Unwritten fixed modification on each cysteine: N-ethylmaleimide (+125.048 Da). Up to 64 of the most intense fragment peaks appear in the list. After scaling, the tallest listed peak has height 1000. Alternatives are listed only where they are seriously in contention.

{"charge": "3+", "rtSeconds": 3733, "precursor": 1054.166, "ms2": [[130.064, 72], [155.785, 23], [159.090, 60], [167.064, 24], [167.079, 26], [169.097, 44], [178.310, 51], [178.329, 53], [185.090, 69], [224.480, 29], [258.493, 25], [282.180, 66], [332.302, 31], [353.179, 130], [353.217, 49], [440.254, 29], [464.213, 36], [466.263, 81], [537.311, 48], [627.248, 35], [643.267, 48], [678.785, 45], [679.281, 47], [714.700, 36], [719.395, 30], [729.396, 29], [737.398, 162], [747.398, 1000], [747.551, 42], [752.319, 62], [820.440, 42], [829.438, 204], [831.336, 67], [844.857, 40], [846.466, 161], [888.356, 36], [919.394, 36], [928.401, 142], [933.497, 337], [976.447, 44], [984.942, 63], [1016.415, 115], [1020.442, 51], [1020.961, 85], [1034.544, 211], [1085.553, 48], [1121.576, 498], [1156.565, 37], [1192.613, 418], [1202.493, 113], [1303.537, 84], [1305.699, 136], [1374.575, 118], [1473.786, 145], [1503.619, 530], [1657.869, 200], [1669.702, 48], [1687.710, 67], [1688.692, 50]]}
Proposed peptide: SNSSGGHGFGGAWTAEPSPALASTSVPSTTVSR - 99%
Mods: none
Molecular formula: C134H206N40O49
Share of listed intensity explained: 87%
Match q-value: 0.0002
Neutral mass: 3159.476 Da
Marked peaks: Imm-W at 159.090, internal PS-H2O at 167.079, internal PA at 169.097, internal PS at 185.090, internal PAL at 282.180, internal PSPA at 353.179, internal PALA at 353.217, internal PSPAL at 466.263, b7+ at 627.248, b14-H2O++ at 643.267, b15-H2O++ at 678.785, b15-NH3++ at 679.281, y15++ at 737.398, y7+ at 747.398, b16++ at 752.319, y17-H2O++ at 820.440, y17++ at 829.438, b9+ at 831.336, y8+ at 846.466, b10+ at 888.356, b20-H2O++ at 919.394, b20++ at 928.401, y9+ at 933.497, b21++ at 984.942, b12+ at 1016.415, y10+ at 1034.544, y11+ at 1121.576, y24-H2O++ at 1156.565, y12+ at 1192.613, b13+ at 1202.493, b14+ at 1303.537, y13+ at 1305.699, b15+ at 1374.575, y15+ at 1473.786, b16+ at 1503.619, y17+ at 1657.869, b18-H2O+ at 1669.702, b18+ at 1687.710

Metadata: Species listed for the study: Yarrowia lipolytica and Rhodotorula toruloides. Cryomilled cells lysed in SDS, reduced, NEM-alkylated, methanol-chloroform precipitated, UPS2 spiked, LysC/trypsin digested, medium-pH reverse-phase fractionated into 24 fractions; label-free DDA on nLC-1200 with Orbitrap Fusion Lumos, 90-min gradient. Sample details: strain: IFO0880; material: cells; method: label-free data-dependent acquisition, Orbitrap Fusion Lumos. The proteins had been digested by trypsin. Fragmentation = HCD.